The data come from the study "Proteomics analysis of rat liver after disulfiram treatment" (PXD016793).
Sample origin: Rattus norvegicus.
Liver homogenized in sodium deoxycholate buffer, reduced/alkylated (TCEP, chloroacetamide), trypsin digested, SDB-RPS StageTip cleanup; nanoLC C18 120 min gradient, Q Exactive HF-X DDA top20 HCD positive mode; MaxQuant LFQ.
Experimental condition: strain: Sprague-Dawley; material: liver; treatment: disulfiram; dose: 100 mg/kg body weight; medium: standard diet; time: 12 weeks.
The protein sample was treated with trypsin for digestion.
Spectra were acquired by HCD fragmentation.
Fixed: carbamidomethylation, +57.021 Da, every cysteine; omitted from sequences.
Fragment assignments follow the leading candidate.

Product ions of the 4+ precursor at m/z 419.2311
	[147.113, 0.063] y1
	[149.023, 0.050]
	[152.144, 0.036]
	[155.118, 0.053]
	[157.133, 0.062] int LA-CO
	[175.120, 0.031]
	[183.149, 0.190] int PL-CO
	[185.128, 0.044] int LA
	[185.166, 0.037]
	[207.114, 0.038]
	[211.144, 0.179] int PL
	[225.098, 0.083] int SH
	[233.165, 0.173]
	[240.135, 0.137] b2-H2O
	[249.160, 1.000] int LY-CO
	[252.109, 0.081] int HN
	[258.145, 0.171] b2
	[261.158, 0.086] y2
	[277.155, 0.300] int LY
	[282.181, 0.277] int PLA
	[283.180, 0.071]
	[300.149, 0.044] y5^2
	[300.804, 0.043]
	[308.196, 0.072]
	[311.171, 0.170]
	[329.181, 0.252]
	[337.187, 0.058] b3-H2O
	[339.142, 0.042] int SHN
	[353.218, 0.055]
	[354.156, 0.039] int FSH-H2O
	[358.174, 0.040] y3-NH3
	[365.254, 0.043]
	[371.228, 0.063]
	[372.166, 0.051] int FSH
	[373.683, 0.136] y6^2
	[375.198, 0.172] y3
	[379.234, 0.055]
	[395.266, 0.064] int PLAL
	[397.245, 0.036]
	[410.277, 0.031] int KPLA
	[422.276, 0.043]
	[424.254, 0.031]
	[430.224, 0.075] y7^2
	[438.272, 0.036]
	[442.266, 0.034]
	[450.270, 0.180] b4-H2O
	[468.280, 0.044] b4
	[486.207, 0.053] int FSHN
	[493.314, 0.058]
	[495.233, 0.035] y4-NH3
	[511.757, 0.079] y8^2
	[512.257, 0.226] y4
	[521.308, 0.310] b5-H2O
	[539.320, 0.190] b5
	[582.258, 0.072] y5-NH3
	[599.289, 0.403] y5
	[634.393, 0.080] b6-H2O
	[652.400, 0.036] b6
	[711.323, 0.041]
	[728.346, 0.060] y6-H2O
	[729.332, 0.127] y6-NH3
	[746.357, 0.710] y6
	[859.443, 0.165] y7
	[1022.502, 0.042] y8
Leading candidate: EKPLALYIFSHNNK
Conf.: 99%
Modifications: none | Formula: C78H120N20O21 | Error: +1.0 ppm | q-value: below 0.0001 | Taxon: Rattus norvegicus | Stretches of unproven order: E1-K2, P3-L4